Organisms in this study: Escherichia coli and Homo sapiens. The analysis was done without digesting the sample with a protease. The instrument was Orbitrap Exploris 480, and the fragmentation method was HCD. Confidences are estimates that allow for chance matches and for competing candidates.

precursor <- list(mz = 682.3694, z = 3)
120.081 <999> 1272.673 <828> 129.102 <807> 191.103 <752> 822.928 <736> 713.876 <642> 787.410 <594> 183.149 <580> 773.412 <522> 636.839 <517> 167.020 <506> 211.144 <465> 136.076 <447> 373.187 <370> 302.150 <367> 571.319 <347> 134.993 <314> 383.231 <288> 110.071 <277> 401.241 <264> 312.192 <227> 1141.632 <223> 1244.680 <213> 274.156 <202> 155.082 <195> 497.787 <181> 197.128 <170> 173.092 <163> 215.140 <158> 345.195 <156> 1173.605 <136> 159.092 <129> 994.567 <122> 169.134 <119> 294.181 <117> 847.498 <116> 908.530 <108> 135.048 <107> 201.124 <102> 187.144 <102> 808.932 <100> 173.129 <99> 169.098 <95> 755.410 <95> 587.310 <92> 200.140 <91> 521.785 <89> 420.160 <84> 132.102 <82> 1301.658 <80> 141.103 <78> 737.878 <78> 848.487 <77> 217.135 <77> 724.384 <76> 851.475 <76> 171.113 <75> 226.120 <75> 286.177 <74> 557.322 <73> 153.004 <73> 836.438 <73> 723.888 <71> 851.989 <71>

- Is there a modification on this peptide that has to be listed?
  No reportable modification.

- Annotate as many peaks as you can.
  191.103: y2 +TA | 401.241: y4 +PL | 773.412: y8 | 197.128: b2 +VP | 847.498: b7 | 994.567: b8 +F | 497.787: b8^2 | 1141.632: b9 +F | 571.319: b9^2 | 1272.673: b10 +M | 636.839: b10^2 | 713.876: b12^2 +PG | 787.410: b13^2 +F | 822.928: b14^2 +A | 173.092: y2-18 | 286.177: y3-18 | 383.231: y4-18 | 755.410: y8-18 | 169.134: a2 | 1244.680: a10 | 141.103: internal-AP-28 | 155.082: internal-PG | 169.098: internal-AP | 183.149: internal-PL-28 | 187.144: internal-LT-28 | 211.144: internal-PL | 215.140: internal-LT | 294.181: internal-PLT-18 | 302.150: internal-PGF | 312.192: internal-PLT | 373.187: internal-PGFA | 110.071: Imm-H | 120.081: Imm-F

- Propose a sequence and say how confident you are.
  VPFPRLHFFMPGFAPLTA (high)

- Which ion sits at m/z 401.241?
  The m/z 401.241 peak is y4, meaning the last 4 residues (PLTA), charge 1+.

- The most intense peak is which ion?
  The ion observed at m/z 120.081 is Imm-F. It represents the immonium ion of phenylalanine.

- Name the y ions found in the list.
  y2, y4 and y8.

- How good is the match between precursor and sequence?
  The theoretical value, m/z 682.3658, yields a relative error of +5.2 ppm.